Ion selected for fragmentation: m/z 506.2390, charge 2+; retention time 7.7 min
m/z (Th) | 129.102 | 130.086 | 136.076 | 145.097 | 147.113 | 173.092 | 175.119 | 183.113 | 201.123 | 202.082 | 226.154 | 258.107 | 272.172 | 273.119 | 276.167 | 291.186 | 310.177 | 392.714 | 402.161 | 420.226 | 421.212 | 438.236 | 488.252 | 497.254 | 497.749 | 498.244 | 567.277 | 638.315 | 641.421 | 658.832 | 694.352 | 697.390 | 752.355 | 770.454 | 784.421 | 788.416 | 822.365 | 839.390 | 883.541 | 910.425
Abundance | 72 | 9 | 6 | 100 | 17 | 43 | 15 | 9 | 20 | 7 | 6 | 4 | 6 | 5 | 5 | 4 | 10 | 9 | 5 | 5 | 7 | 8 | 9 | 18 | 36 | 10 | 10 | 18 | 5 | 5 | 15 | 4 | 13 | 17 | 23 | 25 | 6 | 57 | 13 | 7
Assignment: TASNAEQYK
Confidence in the match: near certain
Mods: none; Elemental formula: C42H66N12O17; Theoretical neutral mass: 1010.4669 Da; Mass error: -3.4 ppm; Share of listed intensity explained: 62%; Backbone bonds with an ion: 8 of 8; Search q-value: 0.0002
Assigned peaks:
mz,ion
129.102,y(1)-18
130.086,y(1)-17
136.076,immonium Y
145.097,a(2)
147.113,y(1)
173.092,b(2)
202.082,int(SN)
258.107,int(EQ)
273.119,int(ASN)
310.177,y(2)
402.161,int(SNAE)
420.226,y(3)-18
421.212,y(3)-17
438.236,y(3)
567.277,y(4)
638.315,y(5)
752.355,y(6)
822.365,y(7)-17
839.390,y(7)
910.425,y(8)

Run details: Sample details: strain: H9c2. Peptides were produced with trypsin as the protease. Dissociation method: HCD.